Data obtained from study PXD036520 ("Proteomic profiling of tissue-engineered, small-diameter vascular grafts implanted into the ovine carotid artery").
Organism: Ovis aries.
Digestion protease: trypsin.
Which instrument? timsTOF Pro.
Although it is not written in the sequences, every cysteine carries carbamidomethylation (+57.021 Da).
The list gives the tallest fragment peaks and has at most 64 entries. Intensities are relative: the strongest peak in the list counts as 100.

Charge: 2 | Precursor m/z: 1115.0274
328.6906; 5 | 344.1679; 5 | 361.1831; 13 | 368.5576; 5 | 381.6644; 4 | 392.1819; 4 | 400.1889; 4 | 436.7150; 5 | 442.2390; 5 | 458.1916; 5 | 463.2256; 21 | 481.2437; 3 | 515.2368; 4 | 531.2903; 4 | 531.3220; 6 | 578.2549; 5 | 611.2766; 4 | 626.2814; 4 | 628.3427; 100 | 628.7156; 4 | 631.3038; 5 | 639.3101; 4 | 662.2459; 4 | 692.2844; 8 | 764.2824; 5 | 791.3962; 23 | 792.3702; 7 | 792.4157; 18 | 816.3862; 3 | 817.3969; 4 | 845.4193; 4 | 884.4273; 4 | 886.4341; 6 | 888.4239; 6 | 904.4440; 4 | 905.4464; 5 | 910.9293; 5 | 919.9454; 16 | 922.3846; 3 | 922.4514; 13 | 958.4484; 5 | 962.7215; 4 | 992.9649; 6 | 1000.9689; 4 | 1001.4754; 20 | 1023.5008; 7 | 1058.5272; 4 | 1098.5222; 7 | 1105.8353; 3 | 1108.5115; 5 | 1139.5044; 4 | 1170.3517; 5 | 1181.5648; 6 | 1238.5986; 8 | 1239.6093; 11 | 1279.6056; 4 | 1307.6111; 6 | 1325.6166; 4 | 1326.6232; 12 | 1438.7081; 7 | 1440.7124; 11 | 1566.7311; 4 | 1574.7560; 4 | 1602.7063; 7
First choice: DLYAN[+0.9840]NVLSGGTTMYPGIADR
Match confidence: 65%
Lower-ranked matches: DLYANN[+0.9840]VLSGGTTMYPGIADR, 35%
Precursor neutral mass: 2228.040 Da
Identified fragments, assuming the first:
361.1831: y3+
531.2903: y5+
628.3427: y6+
791.3962: y7+
922.4514: y8+
1023.5008: y9+
1181.5648: y11+
1238.5986: y12+
1325.6166: y13+
1438.7081: y14+
1000.9689: y19++
392.1819: b3+
463.2256: b4+
578.2549: b5+
692.2844: b6+
904.4440: b8+
1307.6111: b13+
611.2766: y12-NH3++
817.3969: y16-H2O++
910.9293: y18-NH3++
886.4341: b8-H2O+
1239.6093: y12+ isotope